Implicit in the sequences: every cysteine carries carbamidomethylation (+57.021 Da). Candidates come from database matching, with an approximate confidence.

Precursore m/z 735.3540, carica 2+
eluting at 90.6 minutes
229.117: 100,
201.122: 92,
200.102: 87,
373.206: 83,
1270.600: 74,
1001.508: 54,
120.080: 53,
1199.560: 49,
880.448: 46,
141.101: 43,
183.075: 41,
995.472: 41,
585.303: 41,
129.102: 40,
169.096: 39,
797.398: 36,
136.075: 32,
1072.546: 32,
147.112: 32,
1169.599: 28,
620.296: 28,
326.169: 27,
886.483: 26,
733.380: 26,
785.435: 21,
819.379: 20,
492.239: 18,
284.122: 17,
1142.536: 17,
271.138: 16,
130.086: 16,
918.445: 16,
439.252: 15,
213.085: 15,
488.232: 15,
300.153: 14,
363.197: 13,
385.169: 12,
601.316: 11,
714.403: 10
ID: AQAGFDFLQERTS - 0.99
Chemical formula: C64H96N18O22
Bond coverage: 9 of 12
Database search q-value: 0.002
Precursor neutral mass: 1468.693 Da
Fragment ions: y3 = 363.197; y4 = 492.239; y5 = 620.296; y6 = 733.380; y7 = 880.448; y8 = 995.472; y9 = 1142.536; y10 = 1199.560; y11 = 1270.600; b2 = 200.102; b3 = 271.138; b2-NH3 = 183.075; F immonium = 120.080

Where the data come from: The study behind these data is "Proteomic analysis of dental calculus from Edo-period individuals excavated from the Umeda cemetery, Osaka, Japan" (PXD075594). Palaeoproteomic analysis of dental calculus from premodern commoners buried in an urban cemetery, used to identify dietary proteins and assess the accessibility of food items. Calculus from each individual was extracted separately, and EDTA and pellet fractions were analysed by LC-MS/MS alongside bone collagen stable isotope analysis. Recorded for this sample: organism: Homo sapiens; material: dental calculus (archaeological). The protein sample was treated with trypsin for digestion. MS2 spectra: HCD, acquired on Q Exactive Plus.